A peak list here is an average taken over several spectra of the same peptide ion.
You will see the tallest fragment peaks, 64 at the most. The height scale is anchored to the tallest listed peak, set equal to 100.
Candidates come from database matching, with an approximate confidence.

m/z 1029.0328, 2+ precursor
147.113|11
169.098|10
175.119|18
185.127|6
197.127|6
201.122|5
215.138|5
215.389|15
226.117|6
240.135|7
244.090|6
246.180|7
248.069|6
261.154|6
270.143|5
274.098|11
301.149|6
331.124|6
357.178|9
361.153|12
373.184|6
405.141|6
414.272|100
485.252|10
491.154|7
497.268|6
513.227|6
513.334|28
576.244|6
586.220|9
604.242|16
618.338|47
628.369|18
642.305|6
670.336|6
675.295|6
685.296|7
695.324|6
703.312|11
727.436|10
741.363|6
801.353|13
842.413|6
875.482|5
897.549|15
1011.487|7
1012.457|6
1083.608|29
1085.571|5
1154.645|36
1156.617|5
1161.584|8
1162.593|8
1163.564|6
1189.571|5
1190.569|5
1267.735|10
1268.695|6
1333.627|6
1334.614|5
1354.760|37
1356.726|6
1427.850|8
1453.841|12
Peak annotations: 147.113: y1; 246.180: y2; 414.272: y4; 513.334: y5; 628.369: y6; 727.436: y7; 897.549: y9; 1083.608: y11; 1154.645: y12; 1267.735: y13; 1354.760: y14; 1453.841: y15; 244.090: b3; 331.124: b4; 491.154: b5; 604.242: b6; 703.312: b7; 586.220: b6-H2O; 685.296: b7-H2O; 576.244: a6; 169.098: PA internal; 185.127: IA internal; 197.127: VP internal; 201.122: SI internal; 248.069: SC[Carbamidomethyl] internal; 357.178: GEGL internal; 361.153: SC[Carbamidomethyl]L internal
Hits:
  GADSC[Carbamidomethyl]LVSIAGEGLVN[Deamidated]VPAVK, probability 99%
Theoretical neutral mass: 2056.0511 Da; Backbone bonds with an ion: 15 of 20; Order taken from the database: G1-D3, G11-E12, G13-L14, P18-A19

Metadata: The origin of the sample is Escherichia coli. The technique used to fragment the peptides was HCD.